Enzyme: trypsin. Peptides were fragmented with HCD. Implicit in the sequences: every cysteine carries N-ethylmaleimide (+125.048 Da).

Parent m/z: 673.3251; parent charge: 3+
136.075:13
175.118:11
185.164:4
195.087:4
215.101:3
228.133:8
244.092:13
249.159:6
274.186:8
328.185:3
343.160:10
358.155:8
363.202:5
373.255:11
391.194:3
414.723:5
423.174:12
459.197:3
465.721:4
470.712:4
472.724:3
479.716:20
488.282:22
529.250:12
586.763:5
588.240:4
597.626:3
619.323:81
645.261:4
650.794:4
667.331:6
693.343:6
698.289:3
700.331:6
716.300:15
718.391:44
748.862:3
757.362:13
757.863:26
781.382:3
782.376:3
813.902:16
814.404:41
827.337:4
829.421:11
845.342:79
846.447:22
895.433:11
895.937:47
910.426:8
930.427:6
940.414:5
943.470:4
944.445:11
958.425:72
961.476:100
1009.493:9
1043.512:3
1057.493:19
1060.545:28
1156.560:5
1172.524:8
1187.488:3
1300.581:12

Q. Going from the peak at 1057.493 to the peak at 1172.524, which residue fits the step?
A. A residue mass of 115.027, that of aspartate (D), matches the observed gap of 115.031.

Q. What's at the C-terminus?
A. Arginine, written R.

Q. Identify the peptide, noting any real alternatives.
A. GHYTEGAELVDQVMDVVR - 99%

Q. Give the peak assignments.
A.
961.476,y8
619.323,y5
845.342,b8
958.425,b9
718.391,y6
1060.545,y9
846.447,y7
488.282,y4
479.716,b9++
1057.493,b10
716.300,b7
136.075,immonium Y
244.092,int DQ
423.174,b8++
529.250,b10++
1300.581,b12
373.255,y3
829.421,y7-NH3
175.118,y1
944.445,y8-NH3
343.160,int VDQ
274.186,y2
228.133,int QV
1172.524,b11
700.331,b13++
930.427,a9
586.763,b11++
940.414,b9-H2O
414.723,y7-H2O++
650.794,b12++
588.240,b5
827.337,b8-H2O
470.712,b9-H2O++
645.261,b6
195.087,b2
943.470,y8-H2O
459.197,b4
698.289,b7-H2O
328.185,int LVD
1043.512,y9-NH3
215.101,int VD
472.724,y8-NH3++

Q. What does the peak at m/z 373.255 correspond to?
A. The signal at m/z 373.255 is annotated y3: the last 3 residues (VVR), charge 1+.

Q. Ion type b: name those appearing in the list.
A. b2, b4, b5, b6, b7, b8, b9, b10, b11, b12 and b13.